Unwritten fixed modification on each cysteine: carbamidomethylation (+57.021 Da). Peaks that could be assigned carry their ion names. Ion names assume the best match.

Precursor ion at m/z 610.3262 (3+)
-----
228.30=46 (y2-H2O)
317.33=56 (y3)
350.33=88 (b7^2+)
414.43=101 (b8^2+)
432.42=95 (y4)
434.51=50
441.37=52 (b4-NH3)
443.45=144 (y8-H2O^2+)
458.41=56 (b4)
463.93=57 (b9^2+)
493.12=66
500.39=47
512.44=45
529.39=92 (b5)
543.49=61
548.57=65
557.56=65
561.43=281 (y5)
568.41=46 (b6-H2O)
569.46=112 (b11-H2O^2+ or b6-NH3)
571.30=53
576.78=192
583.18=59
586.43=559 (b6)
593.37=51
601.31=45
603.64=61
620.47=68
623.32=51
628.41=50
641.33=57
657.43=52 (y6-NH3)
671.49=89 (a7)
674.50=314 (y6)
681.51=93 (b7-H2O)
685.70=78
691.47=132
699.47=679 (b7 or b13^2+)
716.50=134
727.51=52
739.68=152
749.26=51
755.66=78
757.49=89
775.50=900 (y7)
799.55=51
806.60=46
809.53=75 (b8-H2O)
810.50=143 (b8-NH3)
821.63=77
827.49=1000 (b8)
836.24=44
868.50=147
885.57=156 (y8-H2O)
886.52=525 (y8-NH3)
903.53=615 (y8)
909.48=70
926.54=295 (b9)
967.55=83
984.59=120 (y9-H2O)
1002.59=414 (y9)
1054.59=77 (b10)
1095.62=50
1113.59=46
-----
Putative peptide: KAEEAGLQVQTIEDAVK (prob. 99%)
Modifications: none
Calculated mass: 1827.9578 Da
Intensity explained: 75%
Bonds covered: 11 of 16
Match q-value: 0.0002
Residues whose order the peaks leave open: K1-E4, A15-K17

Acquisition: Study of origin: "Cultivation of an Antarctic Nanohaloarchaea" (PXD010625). Sample conditions: run type: fraction series; organism: Candidatus Nanohaloarchaeum antarcticus with Halorubrum lacusprofundi (enrichment co-culture); material: cells (whole cell protein extract); extract: SDS-PAGE gel slice, in-gel trypsin digest; fraction: gel slice below 52 kDa. Proteins were subjected to digestion with trypsin. The mass spectrometer was Orbitrap Fusion Lumos. Low-resolution MS/MS; allow 0.5 m/z on fragment masses.